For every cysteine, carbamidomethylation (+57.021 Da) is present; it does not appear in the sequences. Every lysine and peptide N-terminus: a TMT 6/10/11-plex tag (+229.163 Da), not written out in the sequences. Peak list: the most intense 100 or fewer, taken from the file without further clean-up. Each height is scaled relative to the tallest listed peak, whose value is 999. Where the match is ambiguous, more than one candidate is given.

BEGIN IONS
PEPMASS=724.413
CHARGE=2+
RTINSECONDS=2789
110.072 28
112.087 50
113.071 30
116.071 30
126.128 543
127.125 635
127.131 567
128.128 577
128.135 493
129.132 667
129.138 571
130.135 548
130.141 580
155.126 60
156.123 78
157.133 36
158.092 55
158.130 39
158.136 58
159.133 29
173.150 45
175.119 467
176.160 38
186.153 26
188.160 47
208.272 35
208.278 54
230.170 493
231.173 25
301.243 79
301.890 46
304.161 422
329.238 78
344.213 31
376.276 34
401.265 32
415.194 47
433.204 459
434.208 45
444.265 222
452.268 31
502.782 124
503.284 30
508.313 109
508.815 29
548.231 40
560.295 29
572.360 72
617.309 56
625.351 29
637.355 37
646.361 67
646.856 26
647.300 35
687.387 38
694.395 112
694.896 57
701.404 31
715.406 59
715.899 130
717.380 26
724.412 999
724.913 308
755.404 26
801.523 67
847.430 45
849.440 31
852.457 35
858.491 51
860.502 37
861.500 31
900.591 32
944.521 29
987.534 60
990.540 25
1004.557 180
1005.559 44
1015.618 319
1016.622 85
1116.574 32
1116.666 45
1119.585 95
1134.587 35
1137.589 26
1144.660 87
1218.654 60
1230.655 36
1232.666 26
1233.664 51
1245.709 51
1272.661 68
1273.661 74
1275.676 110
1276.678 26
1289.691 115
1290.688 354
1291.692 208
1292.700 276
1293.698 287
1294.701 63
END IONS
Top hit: VDKVDEER
Match confidence: 0.99
Lower-ranked matches: n/a
PTMs: only the fixed ones | Molecular formula: C56[13C]8H108N14[15N]2O21 | Calculated monoisotopic mass: 1446.8084 Da | Matched intensity: 76% | Bonds covered: 7 of 7 | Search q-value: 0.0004 | Order taken from the database: none
Identified fragments: 175.119 (y1); 304.161 (y2); 433.204 (y3); 548.231 (y4); 647.300 (y5); 1004.557 (y6); 502.782 (y6++); 1119.585 (y7); 560.295 (y7++); 329.238 (b1); 444.265 (b2); 801.523 (b3); 900.591 (b4); 1015.618 (b5); 508.313 (b5++); 1144.660 (b6); 637.355 (b7++); 158.092 (y1-NH3); 415.194 (y3-H2O); 987.534 (y6-NH3); 301.243 (a1); 1116.666 (a6); 715.406 (p-H2O++); 715.899 (p-NH3++); 724.412 (p++); 572.360 (internal DKV); 687.387 (internal DKVD); 701.404 (internal KVDE); 112.087 (imm(R-NH3)); 230.170 (cleaved tag); 126.128 (reporter); 127.125 (reporter); 127.131 (reporter); 128.128 (reporter); 128.135 (reporter); 129.132 (reporter); 129.138 (reporter); 130.135 (reporter); 130.141 (reporter); 231.173 (cleaved tag iso1); 434.208 (y3 iso1); 503.284 (y6++ iso1); 508.815 (b5++ iso1); 724.913 (p++ iso1); 1005.559 (y6 iso1); 1016.622 (b5 iso1)

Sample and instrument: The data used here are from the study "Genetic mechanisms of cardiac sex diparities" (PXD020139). The sample comes from Mus musculus. The study examines sex differences in mouse heart proteomes across the genetically diverse Collaborative Cross founder strains, in four core genotypes mice separating hormonal from chromosomal effects, and in embryonic day 9.5 hearts. Adult hearts were quantified with TMT 10-plex sets mixing sexes and strains or genotypes; embryonic hearts were analysed label-free. Sample conditions: material: heart; mixed conditions: sexes and strains or genotypes in one TMT set; fraction: 3. The proteins had been digested by trypsin. Spectra from Q Exactive HF, fragmentation method HCD.